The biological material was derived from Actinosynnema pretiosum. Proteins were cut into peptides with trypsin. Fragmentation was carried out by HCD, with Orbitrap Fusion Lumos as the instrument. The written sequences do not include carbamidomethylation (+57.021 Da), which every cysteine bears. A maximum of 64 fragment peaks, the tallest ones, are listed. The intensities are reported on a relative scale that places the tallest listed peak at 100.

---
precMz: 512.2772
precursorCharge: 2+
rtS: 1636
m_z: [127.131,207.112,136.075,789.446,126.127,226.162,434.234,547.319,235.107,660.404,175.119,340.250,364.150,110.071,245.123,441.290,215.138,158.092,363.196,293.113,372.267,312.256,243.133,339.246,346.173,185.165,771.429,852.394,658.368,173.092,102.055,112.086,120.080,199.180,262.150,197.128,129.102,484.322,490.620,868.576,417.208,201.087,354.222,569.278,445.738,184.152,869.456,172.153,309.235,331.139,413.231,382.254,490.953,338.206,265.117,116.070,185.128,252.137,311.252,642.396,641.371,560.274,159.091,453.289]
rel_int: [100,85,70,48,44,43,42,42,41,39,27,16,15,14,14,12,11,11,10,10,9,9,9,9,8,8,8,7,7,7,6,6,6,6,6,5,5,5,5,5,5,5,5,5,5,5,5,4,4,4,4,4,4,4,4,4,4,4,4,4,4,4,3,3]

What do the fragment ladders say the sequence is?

Precursor: m/z 512.2772; charge: 2+; neutral mass: 1022.540 Da.

y series from the C-terminal end, starting value H2O + H+ (19.018):
y1 175.119: +156.101 = R
y2 262.150: +87.031 = S
y3 363.196: +101.046 = T
y4 434.234: +71.038 = A
y5 547.319: +113.085 = L/I
y6 660.404: +113.085 = L/I
y7 789.446: +129.042 = E
Gap between the last y ion and the whole peptide (MH+): 234.10 = possibly A + Y, or F + S, or H + P (order not shown)

Take a proton (1.007) as the start and read the b series from the N-terminus:
b2 235.107: +234.100 = possibly A + Y, or F + S, or H + P (order not shown)
b3 364.150: +129.043 = E

So far the sequence reads {234.100}ELLATSR, with masses in place of the unread parts. I and L are not distinguished.

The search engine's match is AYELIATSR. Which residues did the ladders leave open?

234.100 = AY (calculated 234.100)
Total: 1022.540 Da calculated, 1022.540 Da from the precursor.

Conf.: 0.99
Ions assigned: 102.055 immonium E, 112.086 immonium R-NH3, 136.075 immonium Y, 158.092 y1-NH3, 173.092 AT internal, 175.119 y1, 185.128 IA internal, 207.112 a2, 215.138 EL-CO internal, 235.107 b2, 243.133 EL internal, 245.123 y2-NH3, 262.150 y2, 265.117 YE-CO internal, 293.113 YE internal, 346.173 y3-NH3, 363.196 y3, 364.150 b3, 417.208 y4-NH3, 434.234 y4, 547.319 y5, 642.396 y6-H2O, 660.404 y6, 771.429 y7-H2O, 789.446 y7